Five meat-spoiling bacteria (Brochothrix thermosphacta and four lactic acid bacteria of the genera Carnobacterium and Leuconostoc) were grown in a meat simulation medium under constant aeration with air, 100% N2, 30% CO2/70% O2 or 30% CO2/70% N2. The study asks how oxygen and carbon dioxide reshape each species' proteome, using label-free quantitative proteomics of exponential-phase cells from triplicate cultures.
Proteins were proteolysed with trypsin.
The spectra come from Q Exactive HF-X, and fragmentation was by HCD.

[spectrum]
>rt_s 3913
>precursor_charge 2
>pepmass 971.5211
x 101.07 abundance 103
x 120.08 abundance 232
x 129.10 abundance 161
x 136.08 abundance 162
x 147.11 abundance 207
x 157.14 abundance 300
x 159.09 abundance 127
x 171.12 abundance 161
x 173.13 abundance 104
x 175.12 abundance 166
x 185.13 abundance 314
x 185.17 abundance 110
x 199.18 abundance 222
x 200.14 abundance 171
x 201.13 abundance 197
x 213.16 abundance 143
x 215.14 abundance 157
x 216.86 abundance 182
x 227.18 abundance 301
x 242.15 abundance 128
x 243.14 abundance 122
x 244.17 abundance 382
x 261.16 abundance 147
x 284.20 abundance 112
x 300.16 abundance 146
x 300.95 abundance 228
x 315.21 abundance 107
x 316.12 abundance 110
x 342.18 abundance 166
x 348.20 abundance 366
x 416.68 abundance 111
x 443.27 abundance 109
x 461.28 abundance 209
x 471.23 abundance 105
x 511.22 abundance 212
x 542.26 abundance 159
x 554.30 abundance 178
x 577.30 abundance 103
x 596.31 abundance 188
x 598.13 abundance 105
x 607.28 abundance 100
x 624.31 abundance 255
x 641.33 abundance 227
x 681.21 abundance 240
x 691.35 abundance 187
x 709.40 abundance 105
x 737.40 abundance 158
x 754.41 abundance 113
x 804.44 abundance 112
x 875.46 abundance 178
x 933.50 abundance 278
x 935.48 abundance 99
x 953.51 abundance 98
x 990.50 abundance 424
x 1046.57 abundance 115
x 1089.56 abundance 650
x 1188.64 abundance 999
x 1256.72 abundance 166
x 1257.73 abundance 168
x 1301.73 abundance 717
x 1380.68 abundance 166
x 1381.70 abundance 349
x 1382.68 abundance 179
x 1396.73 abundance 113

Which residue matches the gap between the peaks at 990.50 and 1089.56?
The peaks are 99.06 apart, matching valine (V) with residue mass 99.07.

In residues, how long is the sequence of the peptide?
Peptide length = 18 residues.

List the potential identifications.
#1 VAENNLIVVDALNFDAPK | highly likely

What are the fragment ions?
  147.11 y1
  244.17 y2
  315.21 y3
  577.30 y5
  691.35 y6
  804.44 y7
  990.50 y9
  1089.56 y10
  1188.64 y11
  1301.73 y12
  171.12 b2
  300.16 b3
  641.33 b6
  754.41 b7
  129.10 y1-H2O
  511.22 b5-NH3
  624.31 b6-NH3
  737.40 b7-NH3
  157.14 int. AL-CO
  185.13 int. AL
  185.17 int. IV-CO
  199.18 int. LI-CO
  213.16 int. IV
  227.18 int. LI
  342.18 int. NNL
  471.23 int. ENNL
  120.08 Imm-F

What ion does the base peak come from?
At m/z 1188.64: y11, corresponding to the last 11 residues (VVDALNFDAPK), charge 1+.